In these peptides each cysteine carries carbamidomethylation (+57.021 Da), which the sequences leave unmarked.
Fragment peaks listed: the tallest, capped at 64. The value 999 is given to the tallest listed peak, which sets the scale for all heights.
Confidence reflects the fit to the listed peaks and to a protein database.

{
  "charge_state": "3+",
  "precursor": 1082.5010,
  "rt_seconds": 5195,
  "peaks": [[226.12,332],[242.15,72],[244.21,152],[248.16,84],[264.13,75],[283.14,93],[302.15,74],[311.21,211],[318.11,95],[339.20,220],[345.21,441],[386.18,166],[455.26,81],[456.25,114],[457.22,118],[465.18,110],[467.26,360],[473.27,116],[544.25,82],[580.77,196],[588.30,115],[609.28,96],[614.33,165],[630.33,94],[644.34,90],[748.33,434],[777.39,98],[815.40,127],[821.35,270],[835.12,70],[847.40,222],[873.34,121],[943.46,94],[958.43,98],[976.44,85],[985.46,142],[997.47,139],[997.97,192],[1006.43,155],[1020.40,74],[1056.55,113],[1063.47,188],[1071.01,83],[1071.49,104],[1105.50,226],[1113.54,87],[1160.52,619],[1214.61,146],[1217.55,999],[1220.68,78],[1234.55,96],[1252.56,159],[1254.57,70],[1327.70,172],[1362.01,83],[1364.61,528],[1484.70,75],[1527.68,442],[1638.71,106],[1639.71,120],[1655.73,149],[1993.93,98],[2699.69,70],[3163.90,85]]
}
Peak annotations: 226.12 (int QP), 242.15 (int IQ), 248.16 (y2), 302.15 (int FPG), 339.20 (int PGAI), 345.21 (y3), 386.18 (b3), 455.26 (y4-H2O), 456.25 (y4-NH3), 457.22 (b4), 467.26 (int PGAIQ), 473.27 (y4), 544.25 (b5), 580.77 (y10^2), 588.30 (y5), 609.28 (y11^2), 630.33 (int PGAIQY), 748.33 (y6), 847.40 (y7), 958.43 (y8-H2O), 976.44 (y8), 997.47 (y18^2), 997.97 (y18^2 isotope), 1006.43 (b9), 1063.47 (y9), 1071.01 (y19^2), 1105.50 (b10), 1160.52 (y10), 1217.55 (y11), 1234.55 (b11-H2O), 1252.56 (b11), 1364.61 (y12), 1527.68 (y13), 1638.71 (y14-NH3), 1639.71 (y14-NH3 isotope), 1655.73 (y14), 1993.93 (y18)
First choice: AQWASAEDFVFPGAIQYFGPSEVCDQPTK
Match confidence: 99%
Also possible: none in contention
Modified residues: only the fixed ones
Monoisotopic mass: 3244.4812 Da
Explained intensity: 72%
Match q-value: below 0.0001
Source protein: Pyrophosphate--fructose 6-phosphate 1-phosphotransferase (EHI_000730, C4LZC2)
Protein positions: 511-539
Observed mass: 3244.481 Da
Order taken from the database: A1-W3, A6-F9, P12-I15, T28-K29

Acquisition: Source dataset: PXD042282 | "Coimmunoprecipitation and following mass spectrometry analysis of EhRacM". Organism of origin: Entamoeba histolytica HM-1:IMSS. Sample details: strain: HM-1:IMSS; material: trophozoites; genotype: HA-EhRacM overexpression; treatment: DSP crosslinking; medium: BIS medium; extract: anti-HA co-immunoprecipitation eluate. Digestion: trypsin. MS/MS acquired on Orbitrap Fusion Lumos.